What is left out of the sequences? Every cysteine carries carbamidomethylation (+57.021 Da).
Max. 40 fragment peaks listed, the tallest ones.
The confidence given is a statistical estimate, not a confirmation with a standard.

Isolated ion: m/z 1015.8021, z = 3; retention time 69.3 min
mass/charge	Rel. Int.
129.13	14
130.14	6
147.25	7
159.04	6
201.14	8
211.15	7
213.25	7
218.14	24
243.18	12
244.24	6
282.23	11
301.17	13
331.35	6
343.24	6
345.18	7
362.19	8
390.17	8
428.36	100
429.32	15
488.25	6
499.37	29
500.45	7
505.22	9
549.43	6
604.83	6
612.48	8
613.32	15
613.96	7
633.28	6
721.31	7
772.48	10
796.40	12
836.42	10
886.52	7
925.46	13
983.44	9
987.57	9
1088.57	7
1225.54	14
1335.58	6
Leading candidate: GANFDKYEGQDIVSN[+0.9840]ASCTTNCLAPLAK - 85%
Calculated mass: 3044.3856 Da | Explained intensity: 76% | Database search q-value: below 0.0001 | Neutral mass: 3044.384 Da | Residues whose order the peaks leave open: G1-A2, G9-D11, I12-A16, S17-C18
Peak labels: b2 129.13; y1 147.25; y2-17 201.14; y2 218.14; b3 243.18; y3 331.35; a4 362.19; b4 390.17; y4 428.36; y4+i 429.32; b5-17 488.25; y5 499.37; y5+i 500.45; b5 505.22; y6 612.48; b11^2 613.32; b6 633.28; y7 772.48; b7 796.40; y8 886.52; b8 925.46; y9 987.57; y10 1088.57; b11 1225.54; y12 1335.58

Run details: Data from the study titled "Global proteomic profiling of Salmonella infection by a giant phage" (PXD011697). This sample is of Salmonella phage SPN3US origin. The enzyme used for digestion was trypsin. MS used: Orbitrap Fusion Lumos. Low-resolution MS/MS; allow 0.5 m/z on fragment masses.